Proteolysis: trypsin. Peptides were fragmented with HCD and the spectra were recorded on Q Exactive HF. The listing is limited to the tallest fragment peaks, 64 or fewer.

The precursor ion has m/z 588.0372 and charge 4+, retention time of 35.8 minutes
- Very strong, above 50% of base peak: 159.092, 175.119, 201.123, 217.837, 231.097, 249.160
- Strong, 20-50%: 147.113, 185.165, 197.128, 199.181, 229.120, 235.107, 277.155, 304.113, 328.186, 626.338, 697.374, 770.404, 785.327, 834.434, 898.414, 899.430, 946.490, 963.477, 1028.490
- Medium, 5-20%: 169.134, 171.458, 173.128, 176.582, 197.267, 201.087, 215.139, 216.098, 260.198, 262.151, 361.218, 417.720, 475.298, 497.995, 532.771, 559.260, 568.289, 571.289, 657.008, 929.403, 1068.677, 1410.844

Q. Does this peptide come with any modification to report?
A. Negative.

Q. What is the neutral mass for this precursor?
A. That works out to 2348.120 Da: (m/z − 1.00728) × 4.

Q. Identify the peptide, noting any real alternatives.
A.
#1 AKLDNLDEEWATEHAHQVSR (confidence 0.99)

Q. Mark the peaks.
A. 175.119: y1 | 262.151: y2 | 361.218: y3 | 626.338: y5 | 697.374: y6 | 834.434: y7 | 417.720: y7(2+) | 963.477: y8 | 568.289: y10(2+) | 770.404: b7 | 1028.490: b9 | 159.092: W immonium

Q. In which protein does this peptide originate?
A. Protein odr-4 homolog (ODR4, F1N582), residues 62 to 81 (other genes whose proteins hold it: 1).